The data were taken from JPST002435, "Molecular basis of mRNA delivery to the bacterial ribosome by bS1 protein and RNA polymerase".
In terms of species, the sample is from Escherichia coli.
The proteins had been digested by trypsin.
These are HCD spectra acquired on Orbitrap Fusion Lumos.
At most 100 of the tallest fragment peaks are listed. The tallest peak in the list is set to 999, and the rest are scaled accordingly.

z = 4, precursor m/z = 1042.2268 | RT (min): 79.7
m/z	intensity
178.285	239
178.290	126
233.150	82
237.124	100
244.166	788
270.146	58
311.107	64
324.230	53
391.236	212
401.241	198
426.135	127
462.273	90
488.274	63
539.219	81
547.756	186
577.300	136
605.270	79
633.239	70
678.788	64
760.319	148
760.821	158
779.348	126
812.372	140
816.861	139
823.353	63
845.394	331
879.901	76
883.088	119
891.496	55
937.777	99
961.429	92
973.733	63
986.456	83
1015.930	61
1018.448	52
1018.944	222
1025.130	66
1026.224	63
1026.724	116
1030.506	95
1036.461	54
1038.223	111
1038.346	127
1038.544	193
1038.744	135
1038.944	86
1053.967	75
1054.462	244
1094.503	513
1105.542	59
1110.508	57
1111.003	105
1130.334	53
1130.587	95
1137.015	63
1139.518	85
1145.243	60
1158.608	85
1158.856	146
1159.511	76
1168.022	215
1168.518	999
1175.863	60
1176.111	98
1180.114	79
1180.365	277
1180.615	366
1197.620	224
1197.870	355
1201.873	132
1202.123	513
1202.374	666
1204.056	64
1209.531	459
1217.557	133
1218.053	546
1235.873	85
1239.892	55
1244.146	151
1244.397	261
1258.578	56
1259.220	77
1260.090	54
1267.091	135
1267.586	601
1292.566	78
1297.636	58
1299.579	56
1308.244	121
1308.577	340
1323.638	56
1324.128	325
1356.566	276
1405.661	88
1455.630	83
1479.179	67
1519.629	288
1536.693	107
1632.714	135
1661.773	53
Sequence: VTGDKNPDYTGTYVFTNDFAALMSDTPDAPESNDPLMR
ID confidence: 60%
Marked peaks:
961.429 y8
779.348 y14²⁺
1139.518 b21²⁺